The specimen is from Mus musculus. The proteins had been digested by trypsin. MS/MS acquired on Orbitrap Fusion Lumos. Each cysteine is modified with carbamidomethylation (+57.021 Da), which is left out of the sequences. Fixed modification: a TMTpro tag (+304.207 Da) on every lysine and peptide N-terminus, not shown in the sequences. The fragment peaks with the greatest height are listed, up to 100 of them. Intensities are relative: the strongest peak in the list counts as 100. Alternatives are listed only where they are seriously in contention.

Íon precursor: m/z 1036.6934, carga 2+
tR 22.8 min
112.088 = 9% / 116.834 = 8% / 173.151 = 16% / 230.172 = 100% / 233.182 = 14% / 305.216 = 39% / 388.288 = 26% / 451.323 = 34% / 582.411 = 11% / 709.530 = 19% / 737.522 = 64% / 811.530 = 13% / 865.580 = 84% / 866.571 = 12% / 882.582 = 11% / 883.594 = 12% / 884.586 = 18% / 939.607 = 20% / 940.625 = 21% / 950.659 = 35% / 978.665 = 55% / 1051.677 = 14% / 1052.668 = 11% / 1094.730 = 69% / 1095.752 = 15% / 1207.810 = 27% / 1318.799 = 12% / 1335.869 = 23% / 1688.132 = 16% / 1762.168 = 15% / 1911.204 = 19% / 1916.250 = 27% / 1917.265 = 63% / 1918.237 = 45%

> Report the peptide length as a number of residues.
8 residues in total.

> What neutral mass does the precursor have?
2071.372 Da, which is the difference m/z − 1.00728 multiplied by 2.

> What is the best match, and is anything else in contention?
KQLGPGKK, probability 98%

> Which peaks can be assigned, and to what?
865.58: b2; 1094.73: y5; 737.52: b1; 978.67: b3; 305.22: intact tag; 451.32: y1; 1207.81: y6; 1335.87: y7; 709.53: a1; 811.53: b7++

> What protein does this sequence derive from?
Excitatory amino acid transporter 2 (Slc1a2, P43006), residues 151 to 158.

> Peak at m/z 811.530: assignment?
The signal at m/z 811.530 is annotated b7++: the first 7 residues (KQLGPGK), charge 2+.

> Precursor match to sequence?
The mass error is +4.8 ppm, as the calculated m/z is 1036.6885.

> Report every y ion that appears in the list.
y1, y5, y6 and y7.